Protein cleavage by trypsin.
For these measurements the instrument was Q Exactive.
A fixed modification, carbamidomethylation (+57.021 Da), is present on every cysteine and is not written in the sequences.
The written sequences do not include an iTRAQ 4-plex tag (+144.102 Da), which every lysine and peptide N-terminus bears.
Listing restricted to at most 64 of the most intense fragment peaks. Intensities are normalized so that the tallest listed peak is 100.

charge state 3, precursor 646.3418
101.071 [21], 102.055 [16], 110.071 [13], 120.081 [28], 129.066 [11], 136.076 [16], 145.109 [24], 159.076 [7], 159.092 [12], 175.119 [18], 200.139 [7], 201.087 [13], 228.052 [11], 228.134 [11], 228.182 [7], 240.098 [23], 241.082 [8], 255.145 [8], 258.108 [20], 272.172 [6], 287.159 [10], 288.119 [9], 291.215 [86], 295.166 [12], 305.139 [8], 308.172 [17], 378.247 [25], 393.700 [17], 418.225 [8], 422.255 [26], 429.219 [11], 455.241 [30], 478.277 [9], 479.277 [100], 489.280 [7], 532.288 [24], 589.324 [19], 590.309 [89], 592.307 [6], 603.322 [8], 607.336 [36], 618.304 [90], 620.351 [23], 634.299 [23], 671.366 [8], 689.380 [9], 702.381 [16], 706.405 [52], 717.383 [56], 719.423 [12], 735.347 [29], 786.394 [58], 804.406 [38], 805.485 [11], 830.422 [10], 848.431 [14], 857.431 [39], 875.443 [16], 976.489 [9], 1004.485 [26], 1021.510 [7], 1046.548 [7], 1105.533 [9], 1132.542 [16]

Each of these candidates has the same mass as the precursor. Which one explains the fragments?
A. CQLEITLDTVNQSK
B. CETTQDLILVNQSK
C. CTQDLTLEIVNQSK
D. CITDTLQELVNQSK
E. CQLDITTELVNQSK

CITDTLQELVNQSK (D).

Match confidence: fairly high
Peak assignments: 291.215 y1, 378.247 y2, 620.351 y4, 719.423 y5, 305.139 b1, 418.225 b2, 634.299 b4, 735.347 b5, 848.431 b6, 976.489 b7, 1105.533 b8, 489.280 y3-NH3, 603.322 y4-NH3, 830.422 b6-H2O, 101.071 Imm-Q, 102.055 Imm-E, 145.109 whole tag
Probable co-eluting peptide: YFYVSAEQVVQGMK [z=3] - 422.255 y2, 455.241 b2, 479.277 y3, 607.336 y4, 618.304 b3, 706.405 y5, 804.406 b5, 875.443 b6, 1004.485 b7, 1132.542 b8